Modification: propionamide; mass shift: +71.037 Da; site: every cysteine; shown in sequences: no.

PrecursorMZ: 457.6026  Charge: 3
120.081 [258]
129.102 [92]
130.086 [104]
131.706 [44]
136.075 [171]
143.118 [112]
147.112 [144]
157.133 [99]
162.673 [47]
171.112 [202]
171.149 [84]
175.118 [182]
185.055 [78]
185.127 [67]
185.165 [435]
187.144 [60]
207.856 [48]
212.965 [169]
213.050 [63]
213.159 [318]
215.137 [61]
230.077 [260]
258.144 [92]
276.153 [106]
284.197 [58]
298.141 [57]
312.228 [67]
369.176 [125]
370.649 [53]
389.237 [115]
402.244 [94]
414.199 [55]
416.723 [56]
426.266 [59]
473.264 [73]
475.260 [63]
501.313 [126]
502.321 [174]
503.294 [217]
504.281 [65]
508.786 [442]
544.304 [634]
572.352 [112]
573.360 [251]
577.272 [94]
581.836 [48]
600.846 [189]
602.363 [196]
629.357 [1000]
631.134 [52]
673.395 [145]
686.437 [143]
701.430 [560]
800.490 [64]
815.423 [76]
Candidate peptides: {"LGLAAIVRPSSMR": "high"}
Mods: none
Elemental formula: C59H107N19O16S
Monoisotopic mass: 1369.7864 Da
Matched intensity: 36%
Cleavages seen: 8 of 12
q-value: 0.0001
Protein match: Phosphatidate cytidylyltransferase, mitochondrial (TAMM41, Q32L81)
Measured neutral mass: 1369.786 Da
Labelled peaks: {"143.118": "a2", "171.112": "b2", "175.118": "y1", "284.197": "b3", "416.723": "y7^2", "426.266": "b5", "473.264": "y8^2", "508.786": "y9^2", "544.304": "y10^2", "577.272": "y5", "600.846": "y11^2", "629.357": "y12^2", "815.423": "y7-17"}
Further peaks fit a co-eluting peptide: DNLAILEK, charge 2, m/z 458.26; its peaks: y1 147.112, b2 230.077, y2 276.153, y3 389.237, b4 414.199, y4 502.321, y5 573.360, y7 800.490

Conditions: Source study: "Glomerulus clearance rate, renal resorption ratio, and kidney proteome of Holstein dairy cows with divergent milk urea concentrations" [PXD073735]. The analysed material came from Bos taurus. Sample details: strain: German Holstein; material: kidney cortex and medulla; medium: total mixed ration, 15% crude protein. Enzyme used for proteolysis: trypsin. Source instrument: Q Exactive HF.